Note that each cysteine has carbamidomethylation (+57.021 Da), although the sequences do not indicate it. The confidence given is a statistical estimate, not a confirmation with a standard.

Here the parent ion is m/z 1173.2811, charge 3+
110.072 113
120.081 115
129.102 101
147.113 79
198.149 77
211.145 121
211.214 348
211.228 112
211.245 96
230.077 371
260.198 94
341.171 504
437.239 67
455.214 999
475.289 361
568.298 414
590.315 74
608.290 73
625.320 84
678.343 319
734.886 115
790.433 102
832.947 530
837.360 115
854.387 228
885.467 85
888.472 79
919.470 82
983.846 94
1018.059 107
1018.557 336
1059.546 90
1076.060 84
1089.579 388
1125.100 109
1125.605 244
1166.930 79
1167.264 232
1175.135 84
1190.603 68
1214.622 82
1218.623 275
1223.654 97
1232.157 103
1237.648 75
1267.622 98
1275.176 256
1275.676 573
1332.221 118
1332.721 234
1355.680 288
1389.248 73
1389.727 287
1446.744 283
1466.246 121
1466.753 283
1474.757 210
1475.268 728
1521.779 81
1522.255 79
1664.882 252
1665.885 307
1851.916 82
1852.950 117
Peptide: LLDNLGNDLSN(+0.98)VVDKLEPVLHEGLETVDNTLK, 95%
Chemical formula: C153H253N39O55; Mass error: +0.4 ppm; Share of listed intensity explained: 59%; Backbone bonds with an ion: 20 of 31; Species: Homo sapiens
Ion assignments: y1 (147.113), y2 (260.198), y4 (475.289), y5 (590.315), y7 (790.433), y8 (919.470), y10 (1089.579), y11 (1218.623), y12 (1355.680), y12++ (678.343), y13++ (734.886), y15 (1664.882), y15++ (832.947), y18++ (1018.059), y20++ (1125.100), y22++ (1232.157), y23++ (1275.676), y24++ (1332.221), y25++ (1389.727), y26++ (1446.744), y27++ (1475.268), y29+++ (1059.546), y1-H2O (129.102), y16-H2O++ (888.472), y22-NH3++ (1223.654), y27-H2O++ (1466.246), y27-NH3++ (1466.753), precursor-H2O+++ (1167.264), internal DN (230.077), immonium H (110.072), y20++ 13C (1125.605), y24++ 13C (1332.721), y15 13C (1665.885)

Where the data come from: Sample origin: Homo sapiens. Conditions of this sample: material: stimulated saliva; extract: LysC and trypsin digest; method: nano-LC C18 reversed phase, Q Exactive HF, top12 DDA HCD. How were the ions fragmented? By HCD.